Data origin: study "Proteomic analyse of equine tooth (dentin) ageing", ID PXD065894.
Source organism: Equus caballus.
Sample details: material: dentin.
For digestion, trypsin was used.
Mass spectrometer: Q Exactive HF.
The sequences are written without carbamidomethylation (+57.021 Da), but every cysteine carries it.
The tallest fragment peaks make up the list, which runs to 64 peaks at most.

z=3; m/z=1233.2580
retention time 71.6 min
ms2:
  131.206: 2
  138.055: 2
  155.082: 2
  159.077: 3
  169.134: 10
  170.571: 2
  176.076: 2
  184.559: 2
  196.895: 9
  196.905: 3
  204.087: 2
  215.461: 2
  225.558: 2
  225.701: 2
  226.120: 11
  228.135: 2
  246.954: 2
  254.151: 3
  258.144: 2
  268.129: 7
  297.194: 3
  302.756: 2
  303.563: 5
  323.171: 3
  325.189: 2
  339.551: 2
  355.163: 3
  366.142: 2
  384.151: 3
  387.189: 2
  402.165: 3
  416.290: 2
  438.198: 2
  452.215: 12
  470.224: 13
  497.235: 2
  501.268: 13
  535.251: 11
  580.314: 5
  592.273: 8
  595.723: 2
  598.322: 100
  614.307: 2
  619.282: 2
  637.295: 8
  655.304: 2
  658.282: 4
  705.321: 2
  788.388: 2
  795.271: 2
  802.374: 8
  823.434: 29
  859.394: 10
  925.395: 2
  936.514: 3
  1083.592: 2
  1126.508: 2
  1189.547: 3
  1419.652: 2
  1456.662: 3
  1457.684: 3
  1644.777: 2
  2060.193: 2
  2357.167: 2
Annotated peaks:
- y(4), 501.268
- y(5), 598.322
- y(7), 823.434
- y(8), 936.514
- y(9), 1083.592
- b(2), 159.077
- b(5), 402.165
- b(8), 655.304
- b(14), 1189.547
- b(17), 1456.662
- y(2)-H2O, 258.144
- y(3)-NH3, 387.189
- y(5)-H2O, 580.314
- b(5)-H2O, 384.151
- b(8)-H2O, 637.295
- internal-GP, 155.082
- internal-PQ, 226.120
- internal-GPV, 254.151
- internal-P[Oxidation]GP, 268.129
- internal-PQP, 323.171
- internal-AGPV, 325.189
- internal-PQE, 355.163
- internal-PPQE, 452.215
- internal-P[Oxidation]P[Oxidation]GPPG, 535.251
Peptide matches:
  TGDAGPVGP[Oxidation]P[Oxidation]GPPGP[Oxidation]PGP[Oxidation]PGPPSGGFDFSFLPQPPQEK - 20%
  TGDAGPVGP[Oxidation]PGPP[Oxidation]GP[Oxidation]PGP[Oxidation]PGPPSGGFDFSFLPQPPQEK - 20%
  something else - 60%
The doubt is over which residue is modified.
Measured neutral mass: 3696.752 Da